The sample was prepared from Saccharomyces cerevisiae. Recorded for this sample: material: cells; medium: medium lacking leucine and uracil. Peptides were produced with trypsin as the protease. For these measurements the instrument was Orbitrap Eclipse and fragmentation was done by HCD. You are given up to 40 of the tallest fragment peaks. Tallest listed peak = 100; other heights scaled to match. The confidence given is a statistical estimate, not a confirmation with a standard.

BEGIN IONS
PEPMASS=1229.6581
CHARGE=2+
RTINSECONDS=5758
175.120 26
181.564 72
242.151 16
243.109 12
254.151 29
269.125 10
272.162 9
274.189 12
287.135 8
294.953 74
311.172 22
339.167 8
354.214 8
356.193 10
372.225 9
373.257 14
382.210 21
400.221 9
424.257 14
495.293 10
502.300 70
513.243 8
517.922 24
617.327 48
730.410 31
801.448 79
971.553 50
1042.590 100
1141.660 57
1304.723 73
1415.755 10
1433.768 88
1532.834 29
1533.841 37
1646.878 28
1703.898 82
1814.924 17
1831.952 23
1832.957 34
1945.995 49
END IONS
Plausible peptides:
  ASIAGLNQGNVEYVAK(ac)AIDEVVR (high)
Modified residues: acetylation on K16; Elemental formula: C107H176N30O36; Mass error: +6.2 ppm; Share of listed intensity explained: 81%; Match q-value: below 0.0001; Protein: Aspartate aminotransferase, cytoplasmic (AAT2, P23542); Position in protein: 388-410; Stretches of unproven order: A1-I3, A4-G5
Fragment ions: y1 (175.120), int. AK(ac) (242.151), int. NQ (243.109), b3-H2O (254.151), b3 (272.162), y2 (274.189), int. LNQ (356.193), a5 (372.225), y3 (373.257), b5-H2O (382.210), b5 (400.221), b6-H2O (495.293), y4 (502.300), y5 (617.327), y6 (730.410), y7 (801.448), y8 (971.553), y9 (1042.590), y10 (1141.660), y11 (1304.723), y12-H2O (1415.755), y12 (1433.768), y13 (1532.834), y13+i (1533.841), y14 (1646.878), y15 (1703.898), y16-NH3 (1814.924), y16 (1831.952), y16+i (1832.957), y17 (1945.995)